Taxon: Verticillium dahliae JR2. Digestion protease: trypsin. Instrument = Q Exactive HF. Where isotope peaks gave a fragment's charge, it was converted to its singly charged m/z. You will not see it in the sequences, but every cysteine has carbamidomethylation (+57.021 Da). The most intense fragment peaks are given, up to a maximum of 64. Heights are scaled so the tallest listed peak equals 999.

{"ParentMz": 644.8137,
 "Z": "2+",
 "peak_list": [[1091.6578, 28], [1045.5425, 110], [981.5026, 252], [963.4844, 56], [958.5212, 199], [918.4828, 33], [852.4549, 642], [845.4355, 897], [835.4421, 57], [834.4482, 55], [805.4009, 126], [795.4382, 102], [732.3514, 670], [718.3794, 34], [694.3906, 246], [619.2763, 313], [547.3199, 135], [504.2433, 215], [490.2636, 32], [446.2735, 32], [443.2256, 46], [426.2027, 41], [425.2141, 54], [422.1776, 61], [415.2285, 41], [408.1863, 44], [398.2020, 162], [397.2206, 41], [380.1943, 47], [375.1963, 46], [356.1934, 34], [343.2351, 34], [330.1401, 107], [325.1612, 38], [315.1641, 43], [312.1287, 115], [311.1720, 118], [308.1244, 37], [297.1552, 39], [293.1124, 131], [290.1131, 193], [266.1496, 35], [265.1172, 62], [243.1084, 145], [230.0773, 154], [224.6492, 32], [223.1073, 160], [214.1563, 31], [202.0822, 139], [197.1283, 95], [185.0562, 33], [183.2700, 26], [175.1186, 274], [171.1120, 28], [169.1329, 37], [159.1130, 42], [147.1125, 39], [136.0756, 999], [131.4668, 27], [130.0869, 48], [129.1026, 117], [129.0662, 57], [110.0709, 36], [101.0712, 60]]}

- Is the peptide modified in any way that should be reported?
  None.

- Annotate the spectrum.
  175.1186: y1
446.2735: y4
547.3199: y5
694.3906: y6
795.4382: y7
852.4549: y8
981.5026: y9
308.1244: b3
834.4482: y8-H2O
963.4844: y9-H2O
290.1131: b3-H2O
136.0756: imm Y

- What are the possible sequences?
  GSYEGTFTASLR - high, 99%

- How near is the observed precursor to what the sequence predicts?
  The calculated m/z comes out at 644.8120, for an error of +2.6 ppm.